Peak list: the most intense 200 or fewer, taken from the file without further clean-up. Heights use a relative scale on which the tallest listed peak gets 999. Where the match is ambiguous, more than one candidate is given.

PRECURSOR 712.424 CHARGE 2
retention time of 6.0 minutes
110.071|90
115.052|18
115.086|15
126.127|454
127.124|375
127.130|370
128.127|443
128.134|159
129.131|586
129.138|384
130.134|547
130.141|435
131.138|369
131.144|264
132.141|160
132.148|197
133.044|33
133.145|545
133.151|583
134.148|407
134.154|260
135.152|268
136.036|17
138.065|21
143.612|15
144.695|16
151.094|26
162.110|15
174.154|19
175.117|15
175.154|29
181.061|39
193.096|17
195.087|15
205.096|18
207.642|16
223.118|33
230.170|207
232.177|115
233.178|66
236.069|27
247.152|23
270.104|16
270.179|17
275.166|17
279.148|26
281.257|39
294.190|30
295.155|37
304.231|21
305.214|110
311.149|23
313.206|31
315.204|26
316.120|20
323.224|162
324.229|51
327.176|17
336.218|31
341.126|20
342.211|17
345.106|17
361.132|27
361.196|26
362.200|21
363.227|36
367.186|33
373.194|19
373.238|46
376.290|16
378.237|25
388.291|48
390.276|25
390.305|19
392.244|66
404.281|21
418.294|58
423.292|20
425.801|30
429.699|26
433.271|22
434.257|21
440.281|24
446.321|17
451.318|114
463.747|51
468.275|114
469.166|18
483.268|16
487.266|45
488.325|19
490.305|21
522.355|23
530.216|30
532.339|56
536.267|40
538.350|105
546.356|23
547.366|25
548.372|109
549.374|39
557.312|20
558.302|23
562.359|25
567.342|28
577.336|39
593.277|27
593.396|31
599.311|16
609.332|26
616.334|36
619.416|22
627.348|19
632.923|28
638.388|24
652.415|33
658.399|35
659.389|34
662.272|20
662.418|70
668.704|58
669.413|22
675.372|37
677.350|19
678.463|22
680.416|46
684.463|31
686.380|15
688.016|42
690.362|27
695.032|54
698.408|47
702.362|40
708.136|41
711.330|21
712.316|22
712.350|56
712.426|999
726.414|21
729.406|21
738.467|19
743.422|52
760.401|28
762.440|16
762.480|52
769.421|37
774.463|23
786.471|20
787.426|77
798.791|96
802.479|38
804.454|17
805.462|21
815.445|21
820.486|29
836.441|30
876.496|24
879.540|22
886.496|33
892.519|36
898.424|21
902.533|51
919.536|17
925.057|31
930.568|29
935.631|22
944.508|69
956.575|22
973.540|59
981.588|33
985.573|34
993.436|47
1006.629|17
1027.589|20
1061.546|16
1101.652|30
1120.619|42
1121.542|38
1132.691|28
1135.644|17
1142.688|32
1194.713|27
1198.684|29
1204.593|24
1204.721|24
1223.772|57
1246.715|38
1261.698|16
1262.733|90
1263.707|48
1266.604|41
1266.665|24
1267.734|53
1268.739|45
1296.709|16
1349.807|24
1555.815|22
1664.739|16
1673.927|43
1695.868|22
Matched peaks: 126.127 (reporter), 127.124 (reporter), 127.130 (reporter), 128.127 (reporter), 128.134 (reporter), 129.131 (reporter), 129.138 (reporter), 130.134 (reporter), 130.141 (reporter), 131.138 (reporter), 131.144 (reporter), 132.141 (reporter), 132.148 (reporter), 133.145 (reporter), 133.151 (reporter), 134.148 (reporter), 134.154 (reporter), 135.152 (reporter), 305.214 (tag ion), 440.281 (a1), 451.318 (y1), 468.275 (b1), 538.350 (y2), 686.380 (b3), 712.426 (prec^2), 738.467 (y4), 769.421 (b4-H2O), 787.426 (b4), 886.496 (b5), 956.575 (y6)
Match: [+304.2071]-YFATVSK[+304.2071] 0.90
Formula: C55[13C]14H108N10[15N]4O17; Calculated monoisotopic mass: 1422.8368 Da; Intensity explained: 60%; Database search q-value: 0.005; Protein: Unconventional myosin-Vc (MYO5C, Q9NQX4); Species: Homo sapiens; Neutral mass: 1422.833 Da; Order not shown by the fragments: F2-A3

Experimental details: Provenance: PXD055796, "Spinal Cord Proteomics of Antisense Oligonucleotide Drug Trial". The analysed material came from Homo sapiens. The sample: run type: fraction series; material: spinal cord tissue; extract: high-pH reversed-phase peptide fraction; fraction: 25. The digestion used trypsin. Precursors were fragmented using HCD; instrument: Orbitrap Astral.